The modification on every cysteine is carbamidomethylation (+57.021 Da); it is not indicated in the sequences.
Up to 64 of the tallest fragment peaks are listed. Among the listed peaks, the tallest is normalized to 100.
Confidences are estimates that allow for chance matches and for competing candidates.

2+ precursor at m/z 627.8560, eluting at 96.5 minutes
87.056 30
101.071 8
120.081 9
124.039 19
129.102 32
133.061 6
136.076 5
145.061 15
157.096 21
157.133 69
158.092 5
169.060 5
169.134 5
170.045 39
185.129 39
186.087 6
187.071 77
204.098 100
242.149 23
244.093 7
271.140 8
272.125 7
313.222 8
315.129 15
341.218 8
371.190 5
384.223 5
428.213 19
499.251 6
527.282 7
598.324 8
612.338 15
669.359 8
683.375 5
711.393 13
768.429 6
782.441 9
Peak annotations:
y(2) +NA: 204.098
b(2) +AI: 185.129
b(4) +AD: 371.190
b(5) +Q: 499.251
b(6) +I: 612.338
b(8) +VA: 782.441
y(2)-18: 186.087
y(2)-17: 187.071
y(6)-17: 527.282
a(2): 157.133
int(GV-28): 129.102
int(GV): 157.096
int(QI): 242.149
int(DQ): 244.093
int(GVN): 271.140
int(ADQ): 315.129
int(QIV): 341.218
int(LGVN): 384.223
int(IADQ): 428.213
imm(N): 87.056
imm(Q): 101.071
Peptide: AIADQIVALGVNA 99%
Formula: C55H95N15O18 | Calculated monoisotopic mass: 1253.6980 Da | Mass error: -0.4 ppm | Bond coverage: 6 of 12 | Precursor neutral mass: 1253.697 Da

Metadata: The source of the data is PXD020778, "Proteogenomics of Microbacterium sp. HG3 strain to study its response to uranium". Species: Microbacterium sp. Experimental condition: strain: HG3. Enzyme used for proteolysis: trypsin. Which instrument? Q Exactive HF.